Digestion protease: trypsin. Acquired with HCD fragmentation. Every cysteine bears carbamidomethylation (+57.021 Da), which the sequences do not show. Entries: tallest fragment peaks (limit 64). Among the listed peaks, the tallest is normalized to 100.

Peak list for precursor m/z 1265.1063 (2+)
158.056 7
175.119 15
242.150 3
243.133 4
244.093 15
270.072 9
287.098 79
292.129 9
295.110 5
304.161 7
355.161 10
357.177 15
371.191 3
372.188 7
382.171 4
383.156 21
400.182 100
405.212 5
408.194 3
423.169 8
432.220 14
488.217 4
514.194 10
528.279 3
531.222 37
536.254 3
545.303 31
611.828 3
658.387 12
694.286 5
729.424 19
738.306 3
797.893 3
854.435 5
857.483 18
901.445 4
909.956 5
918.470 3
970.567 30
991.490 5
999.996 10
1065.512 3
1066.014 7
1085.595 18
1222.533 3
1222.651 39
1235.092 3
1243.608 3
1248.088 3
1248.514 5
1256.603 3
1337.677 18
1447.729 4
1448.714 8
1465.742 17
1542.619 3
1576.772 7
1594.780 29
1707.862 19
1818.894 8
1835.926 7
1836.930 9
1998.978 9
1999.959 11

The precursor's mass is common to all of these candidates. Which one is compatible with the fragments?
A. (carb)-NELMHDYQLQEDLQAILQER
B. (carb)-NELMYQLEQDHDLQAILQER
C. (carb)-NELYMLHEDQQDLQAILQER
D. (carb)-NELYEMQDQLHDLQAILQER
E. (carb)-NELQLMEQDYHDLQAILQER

Candidate B. Count of matched b and y ions: 16 for A, 27 for B, 16 for C, 15 for D and 15 for E.

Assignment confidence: near certain, 99%
Annotation: 175.12 is y1, 304.16 is y2, 432.22 is y3, 545.30 is y4, 658.39 is y5, 729.42 is y6, 857.48 is y7, 970.57 is y8, 1085.60 is y9, 1222.65 is y10, 611.83 is y10^2, 1337.68 is y11, 1465.74 is y12, 1594.78 is y13, 797.89 is y13^2, 1707.86 is y14, 854.44 is y14^2, 1835.93 is y15, 918.47 is y15^2, 1998.98 is y16, 1000.00 is y16^2, 1065.51 is y17^2, 158.06 is b1, 287.10 is b2, 400.18 is b3, 531.22 is b4, 694.29 is b5, 528.28 is y4-NH3, 1447.73 is y12-H2O, 1448.71 is y12-NH3, 1576.77 is y13-H2O, 1818.89 is y15-NH3, 909.96 is y15-NH3^2, 991.49 is y16-NH3^2, 270.07 is b2-NH3, 382.17 is b3-H2O, 383.16 is b3-NH3, 514.19 is b4-NH3, 1542.62 is b12-NH3, 372.19 is a3, 242.15 is int(QL), 243.13 is int(EL), 244.09 is int(QD), 292.13 is int(YQ), 295.11 is int(MY), 357.18 is int(DLQ), 371.19 is int(QLE), 405.21 is int(YQL), 408.19 is int(LMY), 423.17 is int(MYQ), 536.25 is int(LMYQ), 1066.01 is y17^2 M+1, 1836.93 is y15 M+1